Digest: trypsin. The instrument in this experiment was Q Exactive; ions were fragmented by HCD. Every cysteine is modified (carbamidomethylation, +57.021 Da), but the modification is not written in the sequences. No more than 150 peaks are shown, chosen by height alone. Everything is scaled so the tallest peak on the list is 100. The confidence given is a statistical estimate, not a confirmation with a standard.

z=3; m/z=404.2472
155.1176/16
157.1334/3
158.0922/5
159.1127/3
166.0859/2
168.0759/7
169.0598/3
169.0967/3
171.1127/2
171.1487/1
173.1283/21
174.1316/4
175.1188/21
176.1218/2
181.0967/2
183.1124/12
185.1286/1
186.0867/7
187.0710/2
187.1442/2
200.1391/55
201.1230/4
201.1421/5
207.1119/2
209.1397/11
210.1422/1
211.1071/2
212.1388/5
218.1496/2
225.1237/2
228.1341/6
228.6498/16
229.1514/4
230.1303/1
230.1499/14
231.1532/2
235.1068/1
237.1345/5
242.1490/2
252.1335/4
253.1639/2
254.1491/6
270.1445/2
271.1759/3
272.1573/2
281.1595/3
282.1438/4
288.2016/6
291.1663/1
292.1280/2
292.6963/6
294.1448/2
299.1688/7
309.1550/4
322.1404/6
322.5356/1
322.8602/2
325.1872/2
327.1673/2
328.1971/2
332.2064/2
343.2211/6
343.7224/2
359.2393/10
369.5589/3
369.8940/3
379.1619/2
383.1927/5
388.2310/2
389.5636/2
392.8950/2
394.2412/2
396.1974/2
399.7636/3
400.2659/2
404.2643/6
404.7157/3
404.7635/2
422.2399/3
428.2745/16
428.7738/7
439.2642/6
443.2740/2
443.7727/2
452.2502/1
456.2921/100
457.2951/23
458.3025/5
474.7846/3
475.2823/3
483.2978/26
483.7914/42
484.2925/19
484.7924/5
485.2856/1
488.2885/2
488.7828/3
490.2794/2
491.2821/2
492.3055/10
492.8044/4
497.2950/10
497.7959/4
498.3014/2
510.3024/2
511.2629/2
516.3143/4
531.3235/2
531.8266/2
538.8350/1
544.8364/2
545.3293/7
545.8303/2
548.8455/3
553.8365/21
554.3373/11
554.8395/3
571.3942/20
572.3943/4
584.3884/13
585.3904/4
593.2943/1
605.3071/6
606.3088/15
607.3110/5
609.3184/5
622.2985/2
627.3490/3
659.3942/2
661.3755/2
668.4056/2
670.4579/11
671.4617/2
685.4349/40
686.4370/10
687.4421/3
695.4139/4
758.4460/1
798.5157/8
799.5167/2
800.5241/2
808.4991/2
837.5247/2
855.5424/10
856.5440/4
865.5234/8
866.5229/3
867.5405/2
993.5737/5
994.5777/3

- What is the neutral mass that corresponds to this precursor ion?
  1209.720 Da = 3 × (m/z − 1.00728).

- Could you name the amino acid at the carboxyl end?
  Arginine, symbol R.

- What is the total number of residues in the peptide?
  Peptide length = 11 residues.

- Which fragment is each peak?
  a2: 200.1391
y9-NH3++: 483.7914
y6: 685.4349
y1: 175.1188
y5: 571.3942
y9-NH3++ iso1: 484.2925
y3: 359.2393
y6 iso1: 686.4370
y9++: 492.3055
int(GIQ): 299.1688
b2: 228.1341
y6++: 343.2211
y2: 288.2016
a2 iso1: 201.1421
y1-NH3: 158.0922
y9-NH3++ iso2: 484.7924
y5 iso1: 572.3943
y9++ iso1: 492.8044
y2-NH3: 271.1759
y6 iso2: 687.4421
b2-NH3: 211.1071
y6-NH3: 668.4056
y6++ iso1: 343.7224
y1 iso1: 176.1218

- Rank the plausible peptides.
  INGIQNVLALR (high) / INGQINVLALR (very low)
The peaks leave doubt about the order of one residue pair.

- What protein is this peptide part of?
  Methylenetetrahydrofolate reductase (J7EQ04, Nicotiana sylvestris), residues 102 to 112; number of other genes with the same peptide: 3.

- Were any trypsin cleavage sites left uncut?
  Missed cleavages: none.

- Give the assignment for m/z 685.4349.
  m/z 685.4349 is assigned as y6, that is, the last 6 residues (NVLALR), charge 1+.